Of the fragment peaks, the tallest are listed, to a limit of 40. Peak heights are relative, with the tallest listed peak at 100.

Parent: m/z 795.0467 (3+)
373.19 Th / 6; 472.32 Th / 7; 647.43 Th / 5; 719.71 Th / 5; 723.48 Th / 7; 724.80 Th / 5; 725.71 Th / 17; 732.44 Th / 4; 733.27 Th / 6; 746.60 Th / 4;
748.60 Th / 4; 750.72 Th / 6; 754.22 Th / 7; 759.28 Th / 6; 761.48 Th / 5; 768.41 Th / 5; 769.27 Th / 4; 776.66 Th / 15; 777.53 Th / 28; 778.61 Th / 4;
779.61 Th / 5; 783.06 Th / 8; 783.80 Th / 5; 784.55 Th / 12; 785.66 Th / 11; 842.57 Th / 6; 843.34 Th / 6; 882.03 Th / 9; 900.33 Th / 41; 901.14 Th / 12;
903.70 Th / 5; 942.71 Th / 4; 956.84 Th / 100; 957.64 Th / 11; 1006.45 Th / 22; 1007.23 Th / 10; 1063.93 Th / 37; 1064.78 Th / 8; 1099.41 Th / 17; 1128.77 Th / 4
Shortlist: {"DAADVLDSFGVAYEM(+15.99)TIVSAHR": 0.90}
Modified residues: oxidation on M15; Molecular formula: C103H159N27O36S; Theoretical neutral mass: 2382.1162 Da; Precursor mass error: +0.9 ppm; Intensity explained: 52%; Bond coverage: 7 of 21; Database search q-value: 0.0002; Neutral mass: 2382.118 Da; Order not shown by the fragments: D1-A2, D7-F9, G10-V11, A12-R22
Peak labels: b4 (373.19) | b5 (472.32) | y11++ (647.43) | y13++ (725.71) | y16++ (900.33) | y17++ (956.84) | y18++ (1006.45) | y19++ (1063.93) | y20++ (1099.41)

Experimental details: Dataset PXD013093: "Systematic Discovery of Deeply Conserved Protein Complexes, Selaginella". The sample derives from Selaginella moellendorffii. Sample details: run type: fraction series; material: green tissue; extract: native protein extract, size exclusion chromatography; fraction: SEC fraction 05. Digestion was done with trypsin. Instrument: Orbitrap Fusion Lumos. The fragment scans are low resolution (about ±0.5 m/z).